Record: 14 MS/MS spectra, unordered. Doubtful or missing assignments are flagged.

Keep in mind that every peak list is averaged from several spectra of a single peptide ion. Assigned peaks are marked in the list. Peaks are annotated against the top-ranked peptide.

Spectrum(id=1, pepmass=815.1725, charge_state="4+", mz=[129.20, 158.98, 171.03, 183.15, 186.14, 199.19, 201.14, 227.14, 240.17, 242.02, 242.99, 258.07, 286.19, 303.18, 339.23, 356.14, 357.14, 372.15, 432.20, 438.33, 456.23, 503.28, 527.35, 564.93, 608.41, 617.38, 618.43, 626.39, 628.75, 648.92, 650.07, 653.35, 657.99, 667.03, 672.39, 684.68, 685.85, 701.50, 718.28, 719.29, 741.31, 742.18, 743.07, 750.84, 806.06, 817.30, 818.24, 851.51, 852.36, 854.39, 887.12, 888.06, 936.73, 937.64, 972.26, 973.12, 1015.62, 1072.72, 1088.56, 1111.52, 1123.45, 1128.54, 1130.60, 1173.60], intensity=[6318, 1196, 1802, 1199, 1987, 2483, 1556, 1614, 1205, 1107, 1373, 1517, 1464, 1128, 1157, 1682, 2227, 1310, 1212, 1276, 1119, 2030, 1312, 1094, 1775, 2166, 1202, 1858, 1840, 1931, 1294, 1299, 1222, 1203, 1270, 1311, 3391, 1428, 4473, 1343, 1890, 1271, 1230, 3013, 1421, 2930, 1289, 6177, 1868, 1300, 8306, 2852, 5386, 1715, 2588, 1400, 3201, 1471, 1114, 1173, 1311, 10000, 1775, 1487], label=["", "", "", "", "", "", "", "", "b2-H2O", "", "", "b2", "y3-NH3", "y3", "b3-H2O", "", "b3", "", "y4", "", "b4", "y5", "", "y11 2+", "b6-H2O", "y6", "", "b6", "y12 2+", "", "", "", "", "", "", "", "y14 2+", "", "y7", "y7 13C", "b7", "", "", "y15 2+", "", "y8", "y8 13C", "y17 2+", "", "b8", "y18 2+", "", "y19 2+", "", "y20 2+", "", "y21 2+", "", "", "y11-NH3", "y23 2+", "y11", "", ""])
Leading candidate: EKVVGIDLGTTN[Deamidated]SAVAAMEGGKPTIVTNAEGAR (prob. 99%)
Modified residues: deamidation on N12 | Share of listed intensity explained: 59% | Bonds covered: 22 of 32

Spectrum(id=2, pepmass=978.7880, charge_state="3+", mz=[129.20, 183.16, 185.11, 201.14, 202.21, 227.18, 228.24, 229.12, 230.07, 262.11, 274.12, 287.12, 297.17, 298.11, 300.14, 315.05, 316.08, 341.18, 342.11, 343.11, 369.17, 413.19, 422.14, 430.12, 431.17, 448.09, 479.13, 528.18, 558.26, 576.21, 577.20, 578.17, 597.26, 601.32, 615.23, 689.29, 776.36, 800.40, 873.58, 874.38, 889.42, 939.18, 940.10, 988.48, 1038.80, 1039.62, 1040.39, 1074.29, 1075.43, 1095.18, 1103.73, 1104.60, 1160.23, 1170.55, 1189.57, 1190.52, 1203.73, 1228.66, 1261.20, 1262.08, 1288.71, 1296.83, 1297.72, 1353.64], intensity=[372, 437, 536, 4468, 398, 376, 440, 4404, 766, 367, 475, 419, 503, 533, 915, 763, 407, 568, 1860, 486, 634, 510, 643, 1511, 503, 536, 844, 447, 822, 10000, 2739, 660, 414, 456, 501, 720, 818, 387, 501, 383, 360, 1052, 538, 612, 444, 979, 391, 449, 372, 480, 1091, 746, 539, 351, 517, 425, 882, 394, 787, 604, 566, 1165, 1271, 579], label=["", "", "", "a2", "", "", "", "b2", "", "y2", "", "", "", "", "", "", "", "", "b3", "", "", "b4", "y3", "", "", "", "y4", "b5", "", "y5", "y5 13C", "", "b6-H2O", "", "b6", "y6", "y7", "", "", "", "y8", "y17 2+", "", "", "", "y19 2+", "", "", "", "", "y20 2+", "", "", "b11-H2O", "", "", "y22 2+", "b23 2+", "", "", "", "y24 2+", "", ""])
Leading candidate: DLIADSIETVMGAQHYDAN[Deamidated]ISIPGC[Carbamidomethyl]DK (prob. 85%) / DLIADSIETVMGAQ[Deamidated]HYDANISIPGC[Carbamidomethyl]DK (prob. 10%)
The peaks do not settle the modification site.
Modified residues: deamidation on N19 and carbamidomethylation on C25 | Share of listed intensity explained: 59% | Bonds covered: 15 of 26

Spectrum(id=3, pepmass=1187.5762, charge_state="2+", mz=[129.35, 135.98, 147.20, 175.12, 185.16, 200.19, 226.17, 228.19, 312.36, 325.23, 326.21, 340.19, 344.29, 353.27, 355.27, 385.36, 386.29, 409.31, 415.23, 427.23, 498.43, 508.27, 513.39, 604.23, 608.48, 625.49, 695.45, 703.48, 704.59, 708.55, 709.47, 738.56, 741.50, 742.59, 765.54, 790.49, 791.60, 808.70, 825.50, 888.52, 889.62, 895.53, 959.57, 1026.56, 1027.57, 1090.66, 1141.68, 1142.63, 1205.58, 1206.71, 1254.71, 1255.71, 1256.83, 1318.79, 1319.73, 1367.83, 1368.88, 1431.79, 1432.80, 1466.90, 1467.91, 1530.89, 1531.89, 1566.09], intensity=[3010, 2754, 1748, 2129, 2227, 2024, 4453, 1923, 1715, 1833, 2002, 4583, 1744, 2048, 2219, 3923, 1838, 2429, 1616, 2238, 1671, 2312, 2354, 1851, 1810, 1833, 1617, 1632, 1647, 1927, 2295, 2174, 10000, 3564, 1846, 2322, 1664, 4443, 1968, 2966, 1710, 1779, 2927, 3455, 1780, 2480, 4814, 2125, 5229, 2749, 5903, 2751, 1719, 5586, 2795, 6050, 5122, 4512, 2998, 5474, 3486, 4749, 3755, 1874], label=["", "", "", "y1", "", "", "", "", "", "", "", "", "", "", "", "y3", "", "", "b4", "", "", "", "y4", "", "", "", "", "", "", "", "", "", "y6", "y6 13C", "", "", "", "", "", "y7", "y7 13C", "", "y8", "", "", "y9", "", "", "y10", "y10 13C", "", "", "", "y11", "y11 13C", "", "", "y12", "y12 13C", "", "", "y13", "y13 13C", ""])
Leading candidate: ETSPQN[Deamidated]SVVIIDMAM[Oxidation]PMQPLR (prob. 70%) / ETSPQ[Deamidated]NSVVIIDMAM[Oxidation]PMQPLR (prob. 30%)
The peaks do not settle the modification site.

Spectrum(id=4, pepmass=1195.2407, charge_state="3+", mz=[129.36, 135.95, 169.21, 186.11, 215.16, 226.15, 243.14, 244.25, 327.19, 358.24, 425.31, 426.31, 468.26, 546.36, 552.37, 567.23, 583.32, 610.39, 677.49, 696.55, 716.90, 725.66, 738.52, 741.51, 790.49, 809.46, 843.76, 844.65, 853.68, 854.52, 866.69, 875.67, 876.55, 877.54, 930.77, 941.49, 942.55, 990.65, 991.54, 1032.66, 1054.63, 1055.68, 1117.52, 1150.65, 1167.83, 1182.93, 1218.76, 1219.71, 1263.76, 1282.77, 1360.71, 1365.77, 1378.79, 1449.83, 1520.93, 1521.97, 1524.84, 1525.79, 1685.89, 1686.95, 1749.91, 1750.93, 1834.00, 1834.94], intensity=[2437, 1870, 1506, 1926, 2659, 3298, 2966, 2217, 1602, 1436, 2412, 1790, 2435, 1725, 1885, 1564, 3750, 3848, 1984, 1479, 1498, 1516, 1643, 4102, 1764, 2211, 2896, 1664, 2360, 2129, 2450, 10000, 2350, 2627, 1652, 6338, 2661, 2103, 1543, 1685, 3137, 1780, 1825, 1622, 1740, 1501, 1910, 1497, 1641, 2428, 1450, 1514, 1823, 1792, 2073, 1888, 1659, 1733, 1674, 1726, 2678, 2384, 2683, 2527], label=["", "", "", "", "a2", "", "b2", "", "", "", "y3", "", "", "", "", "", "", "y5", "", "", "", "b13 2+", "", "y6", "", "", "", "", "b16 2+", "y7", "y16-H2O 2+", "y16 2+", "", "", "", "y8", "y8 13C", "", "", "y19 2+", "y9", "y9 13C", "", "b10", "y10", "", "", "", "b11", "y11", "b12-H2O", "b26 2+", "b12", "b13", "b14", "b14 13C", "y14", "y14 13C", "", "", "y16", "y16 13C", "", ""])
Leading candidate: EIVQDVTLHDLDAANAQ[Deamidated]PQGGQDILSLMGQM[Oxidation]MK (prob. 25%) / EIVQDVTLHDLDAAN[Deamidated]AQPQGGQDILSLMGQM[Oxidation]MK (prob. 20%) / EIVQDVTLHDLDAAN[Deamidated]AQPQGGQDILSLMGQMM[Oxidation]K (prob. 20%) / EIVQDVTLHDLDAANAQPQGGQ[Deamidated]DILSLMGQM[Oxidation]MK (prob. 15%)
The peaks do not settle the modification site.

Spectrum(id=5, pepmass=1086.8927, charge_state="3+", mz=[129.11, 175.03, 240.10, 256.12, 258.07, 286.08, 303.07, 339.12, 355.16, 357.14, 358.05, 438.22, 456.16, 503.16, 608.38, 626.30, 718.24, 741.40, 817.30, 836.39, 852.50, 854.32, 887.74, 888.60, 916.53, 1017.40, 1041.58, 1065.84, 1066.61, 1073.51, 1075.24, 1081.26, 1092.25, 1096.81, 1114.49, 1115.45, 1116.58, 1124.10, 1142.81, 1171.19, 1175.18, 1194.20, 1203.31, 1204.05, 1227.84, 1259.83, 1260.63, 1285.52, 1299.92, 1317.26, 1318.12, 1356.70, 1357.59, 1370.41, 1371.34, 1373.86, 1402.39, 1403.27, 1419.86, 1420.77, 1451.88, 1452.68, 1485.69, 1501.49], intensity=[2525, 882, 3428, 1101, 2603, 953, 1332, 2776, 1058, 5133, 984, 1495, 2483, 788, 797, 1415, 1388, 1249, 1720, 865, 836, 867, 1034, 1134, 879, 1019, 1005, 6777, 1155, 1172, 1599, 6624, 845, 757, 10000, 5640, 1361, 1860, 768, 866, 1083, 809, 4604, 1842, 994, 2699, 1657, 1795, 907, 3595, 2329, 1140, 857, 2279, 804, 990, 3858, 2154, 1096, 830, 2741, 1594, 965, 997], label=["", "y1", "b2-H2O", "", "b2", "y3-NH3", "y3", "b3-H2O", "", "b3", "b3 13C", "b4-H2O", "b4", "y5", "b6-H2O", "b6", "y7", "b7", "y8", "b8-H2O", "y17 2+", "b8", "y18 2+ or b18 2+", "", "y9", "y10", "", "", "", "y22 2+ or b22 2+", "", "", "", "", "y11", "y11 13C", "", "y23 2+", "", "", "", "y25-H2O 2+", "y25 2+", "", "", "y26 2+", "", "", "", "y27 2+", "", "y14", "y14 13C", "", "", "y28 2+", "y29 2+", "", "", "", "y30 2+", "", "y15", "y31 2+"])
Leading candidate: EKVVGIDLGTTNSAVAAM[Oxidation]EGGKPTVVTNAEGAR (prob. 99%)
Modified residues: oxidation on M18 | Share of listed intensity explained: 62% | Bonds covered: 19 of 32

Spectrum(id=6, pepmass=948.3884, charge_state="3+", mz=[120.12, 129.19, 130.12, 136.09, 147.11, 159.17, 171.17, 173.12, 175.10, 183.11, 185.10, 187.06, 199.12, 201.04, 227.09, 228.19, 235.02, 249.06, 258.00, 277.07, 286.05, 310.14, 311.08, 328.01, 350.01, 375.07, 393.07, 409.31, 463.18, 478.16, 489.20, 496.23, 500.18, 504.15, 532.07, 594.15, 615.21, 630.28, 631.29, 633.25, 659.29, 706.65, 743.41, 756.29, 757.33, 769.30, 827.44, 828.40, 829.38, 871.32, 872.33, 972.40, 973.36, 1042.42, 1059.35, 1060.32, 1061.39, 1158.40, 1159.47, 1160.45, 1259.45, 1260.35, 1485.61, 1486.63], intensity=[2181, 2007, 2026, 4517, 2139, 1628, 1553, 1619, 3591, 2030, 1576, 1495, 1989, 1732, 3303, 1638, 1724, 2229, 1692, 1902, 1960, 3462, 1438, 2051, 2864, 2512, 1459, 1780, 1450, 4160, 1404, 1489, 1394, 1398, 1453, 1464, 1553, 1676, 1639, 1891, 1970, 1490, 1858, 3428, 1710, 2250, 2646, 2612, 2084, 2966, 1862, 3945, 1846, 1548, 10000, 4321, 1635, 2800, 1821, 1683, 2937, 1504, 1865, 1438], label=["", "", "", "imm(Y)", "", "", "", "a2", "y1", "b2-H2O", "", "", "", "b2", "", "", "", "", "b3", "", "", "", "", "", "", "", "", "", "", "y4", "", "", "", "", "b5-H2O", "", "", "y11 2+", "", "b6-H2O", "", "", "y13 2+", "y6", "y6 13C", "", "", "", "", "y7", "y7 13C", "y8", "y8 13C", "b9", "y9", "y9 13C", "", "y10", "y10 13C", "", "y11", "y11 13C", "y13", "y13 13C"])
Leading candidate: EAGYETIM[Oxidation]MNSN[Deamidated]PETVSTDYDTSDR (prob. 40%) / EAGYETIM[Oxidation]MN[Deamidated]SNPETVSTDYDTSDR (prob. 30%) / EAGYETIMM[Oxidation]N[Deamidated]SNPETVSTDYDTSDR (prob. 25%)
The peaks do not settle the modification site.

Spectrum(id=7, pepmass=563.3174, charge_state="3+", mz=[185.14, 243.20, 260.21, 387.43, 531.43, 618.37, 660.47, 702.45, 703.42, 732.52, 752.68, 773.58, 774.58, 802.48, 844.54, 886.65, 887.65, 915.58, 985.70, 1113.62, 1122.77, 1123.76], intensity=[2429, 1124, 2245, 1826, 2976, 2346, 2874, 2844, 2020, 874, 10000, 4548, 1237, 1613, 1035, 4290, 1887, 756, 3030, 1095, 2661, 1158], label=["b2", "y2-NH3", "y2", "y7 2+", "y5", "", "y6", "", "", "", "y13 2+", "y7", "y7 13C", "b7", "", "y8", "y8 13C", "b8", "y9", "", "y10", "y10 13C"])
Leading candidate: ALN[Deamidated]EHHVLLEGTLLK (prob. 99%)
Modified residues: deamidation on N3 | Share of listed intensity explained: 81% | Bonds covered: 8 of 14

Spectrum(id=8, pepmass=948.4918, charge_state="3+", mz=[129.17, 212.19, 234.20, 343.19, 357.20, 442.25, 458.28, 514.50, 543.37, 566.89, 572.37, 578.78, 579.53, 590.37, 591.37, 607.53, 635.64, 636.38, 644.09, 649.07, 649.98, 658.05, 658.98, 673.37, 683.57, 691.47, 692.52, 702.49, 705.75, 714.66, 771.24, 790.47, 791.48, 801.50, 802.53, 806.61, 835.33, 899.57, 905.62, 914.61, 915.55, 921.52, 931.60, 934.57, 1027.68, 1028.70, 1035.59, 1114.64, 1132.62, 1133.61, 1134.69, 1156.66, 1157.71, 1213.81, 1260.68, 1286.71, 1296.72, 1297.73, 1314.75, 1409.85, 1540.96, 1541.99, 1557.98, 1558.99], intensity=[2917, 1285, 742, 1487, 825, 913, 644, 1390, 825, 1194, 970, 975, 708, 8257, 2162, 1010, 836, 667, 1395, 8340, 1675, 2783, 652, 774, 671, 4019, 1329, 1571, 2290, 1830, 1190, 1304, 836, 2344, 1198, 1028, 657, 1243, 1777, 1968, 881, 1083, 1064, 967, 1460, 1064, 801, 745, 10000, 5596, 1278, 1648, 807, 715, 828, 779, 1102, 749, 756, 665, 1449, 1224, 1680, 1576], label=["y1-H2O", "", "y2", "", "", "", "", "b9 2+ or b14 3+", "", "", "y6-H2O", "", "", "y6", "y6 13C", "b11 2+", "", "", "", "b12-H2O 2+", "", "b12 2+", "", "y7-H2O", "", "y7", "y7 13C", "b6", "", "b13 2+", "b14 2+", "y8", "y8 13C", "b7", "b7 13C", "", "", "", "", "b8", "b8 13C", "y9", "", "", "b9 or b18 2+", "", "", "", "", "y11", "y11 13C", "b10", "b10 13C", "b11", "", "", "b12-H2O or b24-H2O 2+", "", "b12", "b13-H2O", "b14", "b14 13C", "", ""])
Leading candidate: ALNEHHVLLEGTLLK[Acetyl]PN[Deamidated]MVTPGSDSK (prob. 90%) / ALN[Deamidated]EHHVLLEGTLLK[Acetyl]PNMVTPGSDSK (prob. 10%)
The peaks do not settle the modification site.
Modified residues: acetylation on K15 and deamidation on N17 | Share of listed intensity explained: 61% | Bonds covered: 14 of 25

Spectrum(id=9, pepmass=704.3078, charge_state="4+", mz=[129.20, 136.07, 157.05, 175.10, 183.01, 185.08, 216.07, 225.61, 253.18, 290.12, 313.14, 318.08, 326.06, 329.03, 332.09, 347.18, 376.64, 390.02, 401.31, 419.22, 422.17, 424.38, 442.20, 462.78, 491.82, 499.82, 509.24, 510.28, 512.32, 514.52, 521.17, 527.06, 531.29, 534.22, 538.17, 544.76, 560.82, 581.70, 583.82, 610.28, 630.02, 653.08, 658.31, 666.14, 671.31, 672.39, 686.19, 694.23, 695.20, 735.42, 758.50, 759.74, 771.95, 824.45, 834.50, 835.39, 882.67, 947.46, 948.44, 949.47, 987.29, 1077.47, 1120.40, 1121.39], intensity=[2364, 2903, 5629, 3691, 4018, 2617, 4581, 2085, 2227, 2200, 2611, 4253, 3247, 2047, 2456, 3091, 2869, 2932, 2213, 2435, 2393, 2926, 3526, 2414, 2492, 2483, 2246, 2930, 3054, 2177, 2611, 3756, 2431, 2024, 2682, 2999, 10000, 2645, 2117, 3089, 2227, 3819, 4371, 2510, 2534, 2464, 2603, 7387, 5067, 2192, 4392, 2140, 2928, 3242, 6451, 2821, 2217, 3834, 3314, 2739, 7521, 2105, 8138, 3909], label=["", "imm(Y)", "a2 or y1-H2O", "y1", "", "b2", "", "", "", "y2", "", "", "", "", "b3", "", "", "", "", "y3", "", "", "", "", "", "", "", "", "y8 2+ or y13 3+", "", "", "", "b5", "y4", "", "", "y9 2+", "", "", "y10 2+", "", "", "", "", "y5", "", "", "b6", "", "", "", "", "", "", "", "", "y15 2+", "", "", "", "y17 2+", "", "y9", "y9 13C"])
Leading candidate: AIM[Oxidation]AQYM[Oxidation]PLDN[Deamidated]QGEVPNHTHDEDR (prob. 60%) / AIM[Oxidation]AQYM[Oxidation]PLDNQ[Deamidated]GEVPNHTHDEDR (prob. 35%)
The peaks do not settle the modification site.

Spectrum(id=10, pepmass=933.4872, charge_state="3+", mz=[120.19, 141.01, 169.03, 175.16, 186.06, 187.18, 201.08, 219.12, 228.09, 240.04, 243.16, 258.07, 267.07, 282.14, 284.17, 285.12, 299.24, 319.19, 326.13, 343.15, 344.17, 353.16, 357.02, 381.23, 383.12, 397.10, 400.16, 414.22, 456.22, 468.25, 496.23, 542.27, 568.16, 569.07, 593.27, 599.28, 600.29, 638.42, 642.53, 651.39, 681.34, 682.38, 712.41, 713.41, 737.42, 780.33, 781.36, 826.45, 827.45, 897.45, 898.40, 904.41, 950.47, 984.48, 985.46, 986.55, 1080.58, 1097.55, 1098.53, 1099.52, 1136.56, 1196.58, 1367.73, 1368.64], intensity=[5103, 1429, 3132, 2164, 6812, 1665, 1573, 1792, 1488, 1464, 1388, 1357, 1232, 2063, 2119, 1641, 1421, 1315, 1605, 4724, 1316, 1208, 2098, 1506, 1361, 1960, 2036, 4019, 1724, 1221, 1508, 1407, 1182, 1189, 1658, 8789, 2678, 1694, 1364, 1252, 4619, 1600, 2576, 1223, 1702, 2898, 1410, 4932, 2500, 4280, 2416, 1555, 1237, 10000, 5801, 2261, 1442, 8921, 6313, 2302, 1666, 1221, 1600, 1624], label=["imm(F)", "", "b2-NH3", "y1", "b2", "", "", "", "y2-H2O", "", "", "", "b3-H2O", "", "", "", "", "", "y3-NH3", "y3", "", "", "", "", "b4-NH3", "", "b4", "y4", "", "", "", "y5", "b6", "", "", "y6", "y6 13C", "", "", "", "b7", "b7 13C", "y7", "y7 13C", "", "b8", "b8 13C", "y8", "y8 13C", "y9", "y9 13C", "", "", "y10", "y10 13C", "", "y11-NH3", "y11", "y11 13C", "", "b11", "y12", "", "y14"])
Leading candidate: ANVDPALVQEVFFGN[Deamidated]VLSANLGQAPAR (prob. 80%) / ANVDPALVQ[Deamidated]EVFFGNVLSANLGQAPAR (prob. 10%)
The peaks do not settle the modification site.

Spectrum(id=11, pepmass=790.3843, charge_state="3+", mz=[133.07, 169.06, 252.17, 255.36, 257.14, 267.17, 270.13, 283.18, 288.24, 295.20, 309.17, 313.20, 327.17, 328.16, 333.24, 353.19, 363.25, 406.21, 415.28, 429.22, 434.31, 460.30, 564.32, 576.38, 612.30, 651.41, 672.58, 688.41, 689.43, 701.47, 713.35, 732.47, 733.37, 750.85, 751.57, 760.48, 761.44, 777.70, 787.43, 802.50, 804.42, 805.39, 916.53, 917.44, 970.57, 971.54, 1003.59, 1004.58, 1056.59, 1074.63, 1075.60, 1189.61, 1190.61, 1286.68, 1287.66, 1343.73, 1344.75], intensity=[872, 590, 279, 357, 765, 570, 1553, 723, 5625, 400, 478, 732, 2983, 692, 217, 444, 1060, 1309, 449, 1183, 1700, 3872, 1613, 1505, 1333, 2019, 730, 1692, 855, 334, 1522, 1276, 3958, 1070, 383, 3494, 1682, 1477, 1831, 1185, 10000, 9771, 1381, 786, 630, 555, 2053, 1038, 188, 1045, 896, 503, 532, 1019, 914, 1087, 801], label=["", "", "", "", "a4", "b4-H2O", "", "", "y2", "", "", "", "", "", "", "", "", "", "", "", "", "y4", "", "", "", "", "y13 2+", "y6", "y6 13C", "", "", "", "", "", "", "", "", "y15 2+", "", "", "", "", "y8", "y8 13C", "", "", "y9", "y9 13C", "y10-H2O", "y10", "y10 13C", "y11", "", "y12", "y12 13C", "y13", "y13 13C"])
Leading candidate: AAAAAS[Phospho]PPVPLGPDASDLLDGDLR (prob. 90%)
Modified residues: phosphorylation on S6 | Share of listed intensity explained: 31% | Bonds covered: 10 of 23

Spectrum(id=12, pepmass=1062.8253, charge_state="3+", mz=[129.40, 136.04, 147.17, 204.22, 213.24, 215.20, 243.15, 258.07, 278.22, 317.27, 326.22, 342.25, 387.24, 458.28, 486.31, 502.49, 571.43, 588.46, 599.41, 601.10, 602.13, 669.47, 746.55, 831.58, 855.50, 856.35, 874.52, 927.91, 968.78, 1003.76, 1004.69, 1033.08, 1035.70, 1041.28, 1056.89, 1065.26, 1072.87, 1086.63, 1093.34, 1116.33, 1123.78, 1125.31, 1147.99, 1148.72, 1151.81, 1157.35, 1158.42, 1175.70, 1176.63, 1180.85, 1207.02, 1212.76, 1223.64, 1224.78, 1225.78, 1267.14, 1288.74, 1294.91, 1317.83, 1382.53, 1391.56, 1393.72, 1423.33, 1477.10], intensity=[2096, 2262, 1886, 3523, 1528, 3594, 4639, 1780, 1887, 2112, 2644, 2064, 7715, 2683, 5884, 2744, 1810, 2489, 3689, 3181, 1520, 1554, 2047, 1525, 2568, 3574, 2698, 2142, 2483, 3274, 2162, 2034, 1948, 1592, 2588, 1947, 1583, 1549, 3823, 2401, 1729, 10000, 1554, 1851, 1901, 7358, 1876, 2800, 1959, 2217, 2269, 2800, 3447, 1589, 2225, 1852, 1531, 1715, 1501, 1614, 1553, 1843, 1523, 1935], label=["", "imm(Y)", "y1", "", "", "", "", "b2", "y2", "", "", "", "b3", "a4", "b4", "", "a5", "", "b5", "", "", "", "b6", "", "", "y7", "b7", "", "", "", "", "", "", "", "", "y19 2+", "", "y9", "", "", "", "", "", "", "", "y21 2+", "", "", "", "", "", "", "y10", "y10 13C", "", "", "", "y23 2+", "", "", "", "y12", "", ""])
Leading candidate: C[Carbamidomethyl]PEVLFQPSM[Oxidation]IGM[Oxidation]EAAGIHETTYNSIMK (prob. 90%)
Modified residues: carbamidomethylation on C1, oxidation on M10 and oxidation on M13 | Share of listed intensity explained: 35% | Bonds covered: 13 of 27

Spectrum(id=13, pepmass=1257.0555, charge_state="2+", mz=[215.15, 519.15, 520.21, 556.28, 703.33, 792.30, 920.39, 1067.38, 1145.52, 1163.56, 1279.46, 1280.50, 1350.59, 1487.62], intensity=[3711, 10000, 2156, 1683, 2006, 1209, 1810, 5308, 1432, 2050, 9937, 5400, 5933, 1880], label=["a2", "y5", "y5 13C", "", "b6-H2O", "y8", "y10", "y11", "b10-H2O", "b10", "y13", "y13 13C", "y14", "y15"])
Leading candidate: ELVFTMFGTHAPDFGAASDGDGDR (prob. 90%)
Modified residues: none | Share of listed intensity explained: 97% | Bonds covered: 7 of 23

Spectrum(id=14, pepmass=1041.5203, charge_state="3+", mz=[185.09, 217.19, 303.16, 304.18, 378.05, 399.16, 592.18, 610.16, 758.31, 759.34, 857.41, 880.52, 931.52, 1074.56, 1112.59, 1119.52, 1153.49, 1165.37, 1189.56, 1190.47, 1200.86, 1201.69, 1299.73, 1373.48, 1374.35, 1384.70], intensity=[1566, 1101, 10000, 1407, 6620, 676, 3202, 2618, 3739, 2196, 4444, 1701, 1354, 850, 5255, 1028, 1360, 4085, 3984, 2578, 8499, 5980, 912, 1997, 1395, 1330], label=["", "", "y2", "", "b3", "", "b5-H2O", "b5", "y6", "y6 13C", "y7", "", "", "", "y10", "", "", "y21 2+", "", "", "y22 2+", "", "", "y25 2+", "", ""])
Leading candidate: DDFMTIATTRPETIFGDVAIAVNPEDKR (prob. 90%)
Modified residues: none | Share of listed intensity explained: 66% | Bonds covered: 8 of 27

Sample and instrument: Origin (species): Zea mays. Fragment ions were generated by HCD. MS2 resolution: low (0.5 m/z tolerance).